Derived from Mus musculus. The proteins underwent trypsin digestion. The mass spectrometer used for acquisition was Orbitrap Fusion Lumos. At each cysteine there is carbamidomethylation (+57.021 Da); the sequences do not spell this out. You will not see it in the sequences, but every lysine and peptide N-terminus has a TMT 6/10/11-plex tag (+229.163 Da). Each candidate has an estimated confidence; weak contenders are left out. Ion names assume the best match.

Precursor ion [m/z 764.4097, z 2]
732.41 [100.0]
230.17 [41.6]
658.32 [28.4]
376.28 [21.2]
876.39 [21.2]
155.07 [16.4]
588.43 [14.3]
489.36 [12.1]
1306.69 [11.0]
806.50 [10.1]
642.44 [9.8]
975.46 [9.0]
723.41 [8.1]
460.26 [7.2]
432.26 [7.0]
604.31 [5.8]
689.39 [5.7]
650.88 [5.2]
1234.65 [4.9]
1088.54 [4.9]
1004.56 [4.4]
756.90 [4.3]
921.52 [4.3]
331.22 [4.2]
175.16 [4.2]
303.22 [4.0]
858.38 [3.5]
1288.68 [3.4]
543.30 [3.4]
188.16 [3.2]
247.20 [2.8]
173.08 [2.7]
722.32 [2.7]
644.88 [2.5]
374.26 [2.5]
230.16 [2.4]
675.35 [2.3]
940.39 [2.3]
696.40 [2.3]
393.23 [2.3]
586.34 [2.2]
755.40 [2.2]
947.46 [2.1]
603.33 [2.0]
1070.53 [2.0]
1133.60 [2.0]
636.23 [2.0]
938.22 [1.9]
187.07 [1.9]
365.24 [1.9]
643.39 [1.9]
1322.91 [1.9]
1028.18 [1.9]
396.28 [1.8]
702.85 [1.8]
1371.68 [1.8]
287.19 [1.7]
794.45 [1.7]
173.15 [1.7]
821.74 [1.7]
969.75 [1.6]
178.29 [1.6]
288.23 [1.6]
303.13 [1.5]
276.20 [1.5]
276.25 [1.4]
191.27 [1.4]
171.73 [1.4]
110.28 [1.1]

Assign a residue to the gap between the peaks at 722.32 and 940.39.
Difference 218.07, in line with tryptophan (W) with dioxidation (residue mass 218.07).

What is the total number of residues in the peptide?
It contains 8 residues.

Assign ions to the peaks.
mz,ion
732.41,precursor-CH4SO 2+
230.17,tag ion
658.32,b4-CH4SO
376.28,y1
876.39,b5-CH4SO
588.43,y3
489.36,y2
806.50,y4
975.46,b6-CH4SO
460.26,b2
432.26,a2
1088.54,b7-CH4SO
1004.56,y6-CH4SO
921.52,y5
331.22,b1
303.22,a1
543.30,b3-CH4SO
722.32,b4
940.39,b5
755.40,precursor-H2O 2+
1133.60,y7-CH4SO

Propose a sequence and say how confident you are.
TEM[Oxidation]DW[Dioxidation]VLK
Confidence: 0.90
Other possibilities: n/a